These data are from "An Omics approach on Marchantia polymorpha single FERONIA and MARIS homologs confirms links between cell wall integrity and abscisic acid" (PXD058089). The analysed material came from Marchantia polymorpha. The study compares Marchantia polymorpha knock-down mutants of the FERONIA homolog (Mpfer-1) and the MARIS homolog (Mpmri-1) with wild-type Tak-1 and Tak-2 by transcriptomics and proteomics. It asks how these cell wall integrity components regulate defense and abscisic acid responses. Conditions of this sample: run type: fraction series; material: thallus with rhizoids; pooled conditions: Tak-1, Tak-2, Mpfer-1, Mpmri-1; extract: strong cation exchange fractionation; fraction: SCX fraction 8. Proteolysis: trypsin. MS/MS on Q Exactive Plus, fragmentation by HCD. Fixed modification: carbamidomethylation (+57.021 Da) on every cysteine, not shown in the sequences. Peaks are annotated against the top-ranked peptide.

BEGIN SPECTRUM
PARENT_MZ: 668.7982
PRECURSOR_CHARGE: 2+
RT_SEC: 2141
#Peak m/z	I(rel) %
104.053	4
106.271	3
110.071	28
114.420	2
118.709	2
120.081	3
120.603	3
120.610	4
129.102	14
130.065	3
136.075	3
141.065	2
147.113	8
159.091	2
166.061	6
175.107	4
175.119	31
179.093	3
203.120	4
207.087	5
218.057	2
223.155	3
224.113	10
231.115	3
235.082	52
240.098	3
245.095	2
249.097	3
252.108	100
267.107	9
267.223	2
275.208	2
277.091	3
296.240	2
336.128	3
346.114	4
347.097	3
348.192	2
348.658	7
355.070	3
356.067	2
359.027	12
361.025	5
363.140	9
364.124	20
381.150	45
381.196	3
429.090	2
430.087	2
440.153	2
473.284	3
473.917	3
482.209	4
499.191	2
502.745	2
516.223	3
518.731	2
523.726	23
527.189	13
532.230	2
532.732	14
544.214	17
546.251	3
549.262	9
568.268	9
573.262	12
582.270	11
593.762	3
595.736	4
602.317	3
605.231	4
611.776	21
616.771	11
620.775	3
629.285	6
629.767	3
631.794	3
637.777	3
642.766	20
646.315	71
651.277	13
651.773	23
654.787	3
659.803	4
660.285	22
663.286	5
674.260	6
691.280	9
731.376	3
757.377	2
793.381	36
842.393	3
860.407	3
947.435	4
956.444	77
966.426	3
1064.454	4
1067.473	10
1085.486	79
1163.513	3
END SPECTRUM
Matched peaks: 110.07 Imm-H, 120.08 Imm-F, 136.08 Imm-Y, 175.12 y1, 224.11 a2, 235.08 b2-NH3, 249.10 internal HE-H2O, 252.11 b2, 267.11 internal HE, 363.14 b3-H2O, 364.12 b3-NH3, 381.15 b3, 527.19 b4-NH3, 532.23 y5-NH3, 544.21 b4, 549.26 y5, 611.78 y10²⁺, 629.29 y6-NH3, 646.32 y6, 660.29 p-NH3²⁺, 663.29 a5, 674.26 b5-NH3, 691.28 b5, 793.38 y7, 956.44 y8, 1067.47 y9-H2O, 1085.49 y9
Ranked matches:
1. NHEYFPGTTDR (near certain, 99%)
PTMs: none; Chemical formula: C58H81N17O20; Theoretical neutral mass: 1335.5844 Da; Precursor mass error: -1.9 ppm; Bond coverage: 7 of 10; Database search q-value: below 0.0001; Measured neutral mass: 1335.582 Da; Residues whose order the peaks leave open: G7-D10